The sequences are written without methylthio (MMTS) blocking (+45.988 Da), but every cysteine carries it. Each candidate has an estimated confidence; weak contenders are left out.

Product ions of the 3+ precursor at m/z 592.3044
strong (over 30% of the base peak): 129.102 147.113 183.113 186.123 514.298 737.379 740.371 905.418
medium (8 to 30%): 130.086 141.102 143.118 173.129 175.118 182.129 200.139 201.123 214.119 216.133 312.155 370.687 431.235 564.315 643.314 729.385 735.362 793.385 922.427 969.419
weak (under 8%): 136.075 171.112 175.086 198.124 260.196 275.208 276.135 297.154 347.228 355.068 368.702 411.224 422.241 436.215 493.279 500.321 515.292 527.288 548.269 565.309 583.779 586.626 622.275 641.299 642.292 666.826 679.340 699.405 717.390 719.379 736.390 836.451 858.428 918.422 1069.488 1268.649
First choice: QVSKPVDVENDAAM[Oxidation]KK (confidence 99%)
PTMs: oxidation on M14 | Molecular formula: C74H127N21O27S | Precursor error: -1.0 ppm | Cleavages seen: 9 of 15 | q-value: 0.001 | Taxon: Saccharomyces cerevisiae | Neutral mass: 1773.891 Da | Order taken from the database: Q1-K4, P5-V8
Fragment matches: {"y1-H2O": 129.102, "b7-NH3": 737.379, "y1": 147.113, "y7": 793.385, "a2": 200.139, "y5": 564.315, "y7-CH4SO": 729.385, "y1-NH3": 130.086, "internal PVD": 312.155, "y8": 922.427, "y12^2+": 666.826, "y4": 493.279, "precursor-NH3^3+": 586.626, "b8-NH3": 836.451, "y8-CH4SO": 858.428, "y5-CH4SO": 500.321, "y12-CH4SO": 1268.649, "y6": 679.340, "b7-H2O^2+": 368.702, "y3": 422.241, "b7-H2O": 736.390, "b3-H2O": 297.154, "y2": 275.208, "internal PVDV": 411.224}

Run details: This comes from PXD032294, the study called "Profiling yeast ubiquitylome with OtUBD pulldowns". The sample was obtained from Saccharomyces cerevisiae. Sample conditions: material: whole cell lysate, affinity pulldown eluate; medium: YPD; time: mid-exponential phase. For digestion, trypsin was used. The spectra were recorded on Q Exactive.